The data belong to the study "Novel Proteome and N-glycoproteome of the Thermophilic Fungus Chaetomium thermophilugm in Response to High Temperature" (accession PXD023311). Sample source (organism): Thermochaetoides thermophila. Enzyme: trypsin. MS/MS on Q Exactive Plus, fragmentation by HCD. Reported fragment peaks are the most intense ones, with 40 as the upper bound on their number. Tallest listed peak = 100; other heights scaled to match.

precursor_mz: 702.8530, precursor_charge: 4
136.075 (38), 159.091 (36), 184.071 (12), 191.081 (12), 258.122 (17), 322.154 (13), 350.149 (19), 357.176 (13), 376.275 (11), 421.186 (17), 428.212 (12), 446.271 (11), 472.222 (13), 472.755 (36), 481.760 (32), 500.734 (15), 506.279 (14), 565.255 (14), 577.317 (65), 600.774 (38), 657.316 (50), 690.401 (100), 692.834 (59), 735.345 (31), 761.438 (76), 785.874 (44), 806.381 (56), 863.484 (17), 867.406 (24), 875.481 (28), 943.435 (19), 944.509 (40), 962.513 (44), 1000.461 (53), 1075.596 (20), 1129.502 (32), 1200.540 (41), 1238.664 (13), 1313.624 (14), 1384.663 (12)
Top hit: [TMT6plex]-EFALANSLYWALAEGHAC[Carbamidomethyl]EISAR, firm
PTMs: a TMT 6/10/11-plex tag on the N-terminus and carbamidomethylation on C18
Molecular formula: C123[13C]4H191N32[15N]O37S
Mass error: -2.7 ppm
Explained intensity: 88%
Bond coverage: 17 of 22
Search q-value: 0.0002
Source protein: ATP synthase subunit gamma (CTHT_0057740, G0SCM3)
Neutral mass: 2807.383 Da
Ions assigned:
446.271 → y4
735.345 → y6 +C[Carbamidomethyl]E
806.381 → y7 +A
943.435 → y8 +H
472.222 → y8++
1000.461 → y9 +G
500.734 → y9++
1129.502 → y10 +E
565.255 → y10++
1200.540 → y11 +A
600.774 → y11++
1313.624 → y12 +L
657.316 → y12++
1384.663 → y13 +A
692.834 → y13++
785.874 → y14++ +W
867.406 → y15++ +Y
506.279 → b2 +[TMT6plex]-EF
577.317 → b3 +A
690.401 → b4 +L
761.438 → b5 +A
875.481 → b6 +N
962.513 → b7 +S
1075.596 → b8 +L
1238.664 → b9 +Y
944.509 → b7-H2O
258.122 → int WA
322.154 → int YW-CO
350.149 → int YW
421.186 → int YWA
136.075 → imm(Y)
159.091 → imm(W)